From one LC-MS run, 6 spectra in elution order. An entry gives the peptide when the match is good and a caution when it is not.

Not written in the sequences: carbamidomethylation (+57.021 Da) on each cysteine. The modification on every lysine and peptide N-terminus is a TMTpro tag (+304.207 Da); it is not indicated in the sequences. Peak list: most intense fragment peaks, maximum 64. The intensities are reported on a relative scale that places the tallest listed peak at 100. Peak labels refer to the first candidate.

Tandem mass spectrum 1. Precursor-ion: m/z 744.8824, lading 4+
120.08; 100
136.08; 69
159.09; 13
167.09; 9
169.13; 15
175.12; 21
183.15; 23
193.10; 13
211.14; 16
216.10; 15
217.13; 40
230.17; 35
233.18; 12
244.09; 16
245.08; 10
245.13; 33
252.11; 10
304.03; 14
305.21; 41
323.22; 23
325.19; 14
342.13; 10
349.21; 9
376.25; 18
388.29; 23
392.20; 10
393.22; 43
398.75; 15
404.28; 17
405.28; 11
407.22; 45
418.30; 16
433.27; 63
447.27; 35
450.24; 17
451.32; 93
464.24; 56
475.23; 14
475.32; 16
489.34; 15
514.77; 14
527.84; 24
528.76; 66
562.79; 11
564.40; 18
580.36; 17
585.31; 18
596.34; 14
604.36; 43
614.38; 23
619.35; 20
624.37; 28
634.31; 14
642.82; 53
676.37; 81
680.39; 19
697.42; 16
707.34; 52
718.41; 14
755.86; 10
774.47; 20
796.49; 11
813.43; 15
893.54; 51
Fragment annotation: y1 at 451.32; y2 at 614.38; b1 at 433.27; b2 at 619.35; b3 at 676.37; b4 at 813.43; b4(2+) at 407.22; b5(2+) at 464.24; b6(2+) at 528.76; b7(2+) at 585.31; b8(2+) at 642.82; b9(2+) at 707.34; b10(2+) at 755.86; y3-CH4SO at 697.42; y4-CH4SO at 796.49; y5-CH4SO at 893.54; b8-NH3(2+) at 634.31; a1 at 405.28; internal-TN at 216.10; internal-PF-CO at 217.13; internal-NE at 244.09; internal-DE at 245.08; internal-PF at 245.13; internal-HN at 252.11; internal-DEP at 342.13; internal-PFF at 392.20; imm. F at 120.08; imm. Y at 136.08; imm. W at 159.09; whole tag at 305.21
Best match: QWGHNELDEPFFTNPVM(+15.99)YK
Estimated probability: 90%
Mass error: +7.8 ppm; Intensity explained: 62%; Cleavages seen: 12 of 18; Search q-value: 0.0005; Order taken from the database: F11-M17

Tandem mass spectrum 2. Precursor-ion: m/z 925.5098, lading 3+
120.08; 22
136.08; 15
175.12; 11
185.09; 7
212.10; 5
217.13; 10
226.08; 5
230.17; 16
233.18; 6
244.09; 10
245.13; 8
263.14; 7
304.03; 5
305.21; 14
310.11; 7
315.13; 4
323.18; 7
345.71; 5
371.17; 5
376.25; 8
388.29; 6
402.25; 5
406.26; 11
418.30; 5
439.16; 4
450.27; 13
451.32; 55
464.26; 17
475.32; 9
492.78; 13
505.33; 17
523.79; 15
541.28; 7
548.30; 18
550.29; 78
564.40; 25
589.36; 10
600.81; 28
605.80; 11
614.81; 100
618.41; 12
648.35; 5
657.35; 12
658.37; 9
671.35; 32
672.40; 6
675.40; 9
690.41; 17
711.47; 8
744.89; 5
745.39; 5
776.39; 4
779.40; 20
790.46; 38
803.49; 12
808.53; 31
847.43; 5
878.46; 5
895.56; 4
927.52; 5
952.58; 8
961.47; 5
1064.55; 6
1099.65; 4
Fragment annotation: y1 at 451.32; y2 at 564.40; y3 at 711.47; y4 at 808.53; y5 at 895.56; y6 at 952.58; y7 at 1099.65; b1 at 406.26; b2 at 505.33; b3 at 618.41; b5 at 790.46; b6 at 927.52; b6(2+) at 464.26; b7(2+) at 492.78; b8(2+) at 550.29; b9(2+) at 614.81; b10(2+) at 671.35; b11(2+) at 744.89; b8-H2O(2+) at 541.28; b9-H2O(2+) at 605.80; b12-H2O(2+) at 779.40; internal-SP at 185.09; internal-PF-CO at 217.13; internal-PF at 245.13; internal-GDH at 310.11; internal-HGDE at 439.16; imm. F at 120.08; whole tag at 305.21; b11(2+) isotope at 745.39
Best match: TVIGDHGDELFSVFGSPFLK selected as M+1
Estimated probability: 50%
Alternatives: TVIGDHGDEIFSVFGSPFLK selected as M+1, 50%

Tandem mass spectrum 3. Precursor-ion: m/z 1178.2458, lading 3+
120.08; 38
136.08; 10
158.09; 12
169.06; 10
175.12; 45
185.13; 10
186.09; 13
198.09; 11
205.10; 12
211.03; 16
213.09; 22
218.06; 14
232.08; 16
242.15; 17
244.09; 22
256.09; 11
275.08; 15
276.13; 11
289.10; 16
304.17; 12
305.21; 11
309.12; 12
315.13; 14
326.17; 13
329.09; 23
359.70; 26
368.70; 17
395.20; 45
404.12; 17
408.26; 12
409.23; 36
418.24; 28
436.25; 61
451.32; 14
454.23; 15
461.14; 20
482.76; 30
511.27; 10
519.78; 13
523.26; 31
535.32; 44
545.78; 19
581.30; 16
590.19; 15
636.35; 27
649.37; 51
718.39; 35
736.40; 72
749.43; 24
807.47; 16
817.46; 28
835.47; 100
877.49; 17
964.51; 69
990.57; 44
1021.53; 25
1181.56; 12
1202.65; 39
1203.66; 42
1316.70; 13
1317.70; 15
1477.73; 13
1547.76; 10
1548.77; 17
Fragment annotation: y1 at 175.12; y3 at 395.20; y4 at 523.26; y5 at 636.35; y6 at 749.43; y7 at 877.49; y8 at 990.57; y10 at 1202.65; y11 at 1316.70; y13 at 1547.76; b1 at 436.25; b2 at 535.32; b3 at 649.37; b4 at 736.40; b5 at 835.47; b6 at 964.51; b7 at 1021.53; b8 at 1181.56; y1-NH3 at 158.09; b4-H2O at 718.39; b5-H2O at 817.46; a1 at 408.26; a5 at 807.47; internal-AL at 185.13; internal-QG at 186.09; internal-GF at 205.10; internal-PD at 213.09; internal-GC at 218.06; internal-CA at 232.08; internal-LQ at 242.15; internal-AGD at 244.09; internal-CN at 275.08; internal-AGF at 276.13; internal-GCA at 289.10; internal-GFV at 304.17; internal-AGDA at 315.13; internal-PDL at 326.17; internal-CAGD at 404.12; internal-PDLQ at 454.23; imm. F at 120.08; imm. Y at 136.08; whole tag at 305.21; y10 isotope at 1203.66; y11 isotope at 1317.70; y13 isotope at 1548.77
Best match: MVNSVEGCAGDALAGFVACNPDLQLLQGYR selected as M+3
Estimated probability: 95%
Alternatives: MVNSVEGCAGDALAGFVACN(+0.98)PDLQLLQGYR selected as M+2, 5%
Intensity explained: 78%; Cleavages seen: 18 of 29; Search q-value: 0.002; Protein: Triokinase/FMN cyclase (Tkfc, Q4KLZ6); Order taken from the database: A9-V17, A18-C19, P21-D22, G28-Y29

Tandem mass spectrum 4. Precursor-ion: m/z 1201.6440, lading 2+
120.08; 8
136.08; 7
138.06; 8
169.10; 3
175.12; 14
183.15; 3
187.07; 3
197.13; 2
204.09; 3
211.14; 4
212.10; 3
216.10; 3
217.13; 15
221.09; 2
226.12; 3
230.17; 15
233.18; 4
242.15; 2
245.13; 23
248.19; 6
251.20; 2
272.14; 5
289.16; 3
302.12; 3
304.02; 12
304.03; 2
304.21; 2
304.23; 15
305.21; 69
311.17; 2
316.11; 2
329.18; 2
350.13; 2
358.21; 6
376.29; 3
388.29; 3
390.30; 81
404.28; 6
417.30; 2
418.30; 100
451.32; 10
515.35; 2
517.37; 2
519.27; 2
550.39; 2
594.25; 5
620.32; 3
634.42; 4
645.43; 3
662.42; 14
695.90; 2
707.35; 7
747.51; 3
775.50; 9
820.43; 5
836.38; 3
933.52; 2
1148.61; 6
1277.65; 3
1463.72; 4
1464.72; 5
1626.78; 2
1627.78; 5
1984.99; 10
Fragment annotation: y1 at 175.12; y2 at 289.16; y4 at 519.27; y5 at 620.32; y6 at 707.35; y7 at 820.43; y8 at 933.52; y10 at 1148.61; y11 at 1277.65; y13 at 1463.72; y14 at 1626.78; b1 at 418.30; b2 at 515.35; b3 at 662.42; b4 at 775.50; y2-NH3 at 272.14; a1 at 390.30; a3 at 634.42; a4 at 747.51; internal-GE at 187.07; internal-SQ at 216.10; internal-PF-CO at 217.13; internal-YG at 221.09; internal-QI at 242.15; internal-PF at 245.13; internal-SQI-H2O at 311.17; internal-GEE at 316.11; internal-SQI at 329.18; internal-YGE at 350.13; internal-PFI at 358.21; imm. F at 120.08; imm. Y at 136.08; whole tag at 305.21; y13 isotope at 1464.72; y14 isotope at 1627.78
Best match: LPFIYGEESQIISTMVNR selected as M+1
Estimated probability: 99%
Intensity explained: 75%; Cleavages seen: 14 of 17; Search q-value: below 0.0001; Protein: NADPH-dependent 3-keto-steroid reductase Hsd3b5 (Hsd3b5, P27364); Order taken from the database: G6-E7, S9-Q10, M15-V16

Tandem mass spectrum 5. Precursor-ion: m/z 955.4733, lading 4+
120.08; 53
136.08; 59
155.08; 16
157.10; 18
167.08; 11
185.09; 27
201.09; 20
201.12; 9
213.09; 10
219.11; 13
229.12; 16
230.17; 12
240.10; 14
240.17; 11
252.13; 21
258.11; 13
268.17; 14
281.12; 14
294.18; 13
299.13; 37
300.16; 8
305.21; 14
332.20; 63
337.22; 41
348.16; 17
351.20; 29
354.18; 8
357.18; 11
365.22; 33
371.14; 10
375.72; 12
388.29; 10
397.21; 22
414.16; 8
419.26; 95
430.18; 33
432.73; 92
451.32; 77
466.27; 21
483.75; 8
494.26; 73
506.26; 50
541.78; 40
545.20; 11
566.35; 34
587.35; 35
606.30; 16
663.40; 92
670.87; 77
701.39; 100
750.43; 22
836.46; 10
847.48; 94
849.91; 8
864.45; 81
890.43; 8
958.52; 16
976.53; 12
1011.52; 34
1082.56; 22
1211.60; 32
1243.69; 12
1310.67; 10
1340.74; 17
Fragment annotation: y1 at 451.32; y2 at 566.35; y3 at 663.40; y3(2+) at 332.20; y4 at 750.43; y4(2+) at 375.72; y5 at 847.48; y6 at 976.53; y9 at 1243.69; y10 at 1340.74; y10(2+) at 670.87; b1 at 419.26; b3 at 587.35; b4 at 701.39; b5 at 864.45; b6 at 1011.52; b7 at 1082.56; b8 at 1211.60; b9 at 1310.67; y6-H2O at 958.52; a5 at 836.46; internal-PG at 155.08; internal-PS-CO at 157.10; internal-PS-H2O at 167.08; internal-PS at 185.09; internal-AE at 201.09; internal-EV-CO at 201.12; internal-DP at 213.09; internal-FA at 219.11; internal-EV at 229.12; internal-EQ-H2O at 240.10; internal-PPG at 252.13; internal-EQ at 258.11; internal-PGI at 268.17; internal-PSN-H2O at 281.12; internal-PSN at 299.13; internal-AEV at 300.16; internal-FAE at 348.16; internal-VEQ at 357.18; internal-PPGI at 365.22; internal-PGIE at 397.21; internal-DPSN at 414.16; internal-PPGIE at 494.26; imm. F at 120.08; imm. Y at 136.08; whole tag at 305.21
Best match: NPANYFAEVEQMAFDPSNM(+15.99)PPGIEPSPDK selected as M+2
Estimated probability: 65%
Alternatives: NPANYFAEVEQM(+15.99)AFDPSNMPPGIEPSPDK selected as M+2, 25%; other, 10%
Protein: Catalase (Cat, P04762)

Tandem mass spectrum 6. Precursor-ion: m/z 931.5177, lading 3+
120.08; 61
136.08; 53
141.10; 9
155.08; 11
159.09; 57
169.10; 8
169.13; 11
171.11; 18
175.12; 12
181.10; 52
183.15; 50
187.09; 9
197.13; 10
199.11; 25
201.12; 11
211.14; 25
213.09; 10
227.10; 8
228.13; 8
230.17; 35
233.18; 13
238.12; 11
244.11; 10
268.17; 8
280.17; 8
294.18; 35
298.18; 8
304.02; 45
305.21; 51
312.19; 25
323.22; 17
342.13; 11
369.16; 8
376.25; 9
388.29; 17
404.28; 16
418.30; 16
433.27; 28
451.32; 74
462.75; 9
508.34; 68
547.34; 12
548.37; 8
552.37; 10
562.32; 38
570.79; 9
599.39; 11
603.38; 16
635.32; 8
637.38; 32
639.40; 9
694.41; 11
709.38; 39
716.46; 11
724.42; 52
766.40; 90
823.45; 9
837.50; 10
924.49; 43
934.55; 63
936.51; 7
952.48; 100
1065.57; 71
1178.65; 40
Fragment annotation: y1 at 451.32; y2 at 508.34; y3 at 637.38; y4 at 724.42; y5 at 837.50; y6 at 934.55; b1 at 433.27; b2 at 562.32; b3 at 709.38; b4 at 766.40; b5 at 952.48; b6 at 1065.57; b7 at 1178.65; a5 at 924.49; internal-PT-CO at 171.11; internal-PT-H2O at 181.10; internal-IP-CO at 183.15; internal-PT at 199.11; internal-LS at 201.12; internal-IP at 211.14; internal-GW at 244.11; internal-PLS-H2O at 280.17; internal-IPT-H2O at 294.18; internal-PLS at 298.18; internal-IPT at 312.19; imm. F at 120.08; imm. Y at 136.08; imm. W at 159.09; whole tag at 305.21
Best match: QEFGWIIPTLM(+15.99)GYPLSEGK selected as M+2
Estimated probability: 90%
Intensity explained: 74%; Cleavages seen: 13 of 18; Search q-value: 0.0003; Protein: Carboxylesterase 1D (Ces1d, P16303); Order taken from the database: P8-Y13

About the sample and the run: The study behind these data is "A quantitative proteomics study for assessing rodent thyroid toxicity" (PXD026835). The sample originates from Rattus norvegicus. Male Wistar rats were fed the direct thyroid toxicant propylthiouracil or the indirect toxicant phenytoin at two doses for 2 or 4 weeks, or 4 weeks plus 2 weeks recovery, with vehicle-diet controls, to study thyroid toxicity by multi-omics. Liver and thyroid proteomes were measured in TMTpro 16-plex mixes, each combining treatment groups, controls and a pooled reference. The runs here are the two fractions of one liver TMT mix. The protease used was trypsin. The measurements used Q Exactive HF as the mass spectrometer and HCD for fragmentation.